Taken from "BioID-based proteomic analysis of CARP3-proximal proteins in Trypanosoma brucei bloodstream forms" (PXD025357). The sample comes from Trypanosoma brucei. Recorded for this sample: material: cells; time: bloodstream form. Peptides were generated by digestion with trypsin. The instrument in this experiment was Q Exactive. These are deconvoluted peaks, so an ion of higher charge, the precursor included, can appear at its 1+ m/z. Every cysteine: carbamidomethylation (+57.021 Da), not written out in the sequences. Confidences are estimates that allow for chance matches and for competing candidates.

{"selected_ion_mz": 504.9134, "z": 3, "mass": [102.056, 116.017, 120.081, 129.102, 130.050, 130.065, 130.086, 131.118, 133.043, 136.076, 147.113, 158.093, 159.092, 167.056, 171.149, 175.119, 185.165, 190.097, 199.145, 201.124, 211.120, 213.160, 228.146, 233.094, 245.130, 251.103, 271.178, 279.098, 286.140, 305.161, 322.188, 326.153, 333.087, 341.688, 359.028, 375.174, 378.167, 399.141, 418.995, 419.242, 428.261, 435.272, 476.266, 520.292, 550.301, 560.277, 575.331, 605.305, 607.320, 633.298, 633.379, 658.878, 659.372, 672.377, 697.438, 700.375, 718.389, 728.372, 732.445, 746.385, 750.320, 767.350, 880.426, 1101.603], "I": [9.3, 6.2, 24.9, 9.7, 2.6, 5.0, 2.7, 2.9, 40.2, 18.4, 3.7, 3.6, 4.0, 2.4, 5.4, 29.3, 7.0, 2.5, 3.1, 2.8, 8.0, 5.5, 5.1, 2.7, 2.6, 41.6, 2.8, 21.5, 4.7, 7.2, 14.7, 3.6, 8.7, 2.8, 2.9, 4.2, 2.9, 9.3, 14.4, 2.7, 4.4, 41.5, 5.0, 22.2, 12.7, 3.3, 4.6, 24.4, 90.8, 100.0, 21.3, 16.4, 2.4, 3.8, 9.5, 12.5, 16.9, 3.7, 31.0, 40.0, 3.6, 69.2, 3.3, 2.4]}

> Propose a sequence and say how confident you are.
- ARFEELCGDLFR, probability 99%

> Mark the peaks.
m/z 102.056: immonium E
m/z 120.081: immonium F
m/z 133.043: immonium C(cam)
m/z 158.093: y1-NH3
m/z 175.119: y1
m/z 211.120: b2-NH3
m/z 228.146: b2
m/z 286.140: int(GDL)
m/z 305.161: y2-NH3
m/z 322.188: y2
m/z 333.087: int(CGD)
m/z 375.174: y6-H2O²⁺
m/z 435.272: y3
m/z 550.301: y4
m/z 605.305: a5
m/z 607.320: y5
m/z 633.298: b5
m/z 718.389: a6
m/z 728.372: b6-H2O
m/z 746.385: b6
m/z 750.320: y6-NH3
m/z 767.350: y6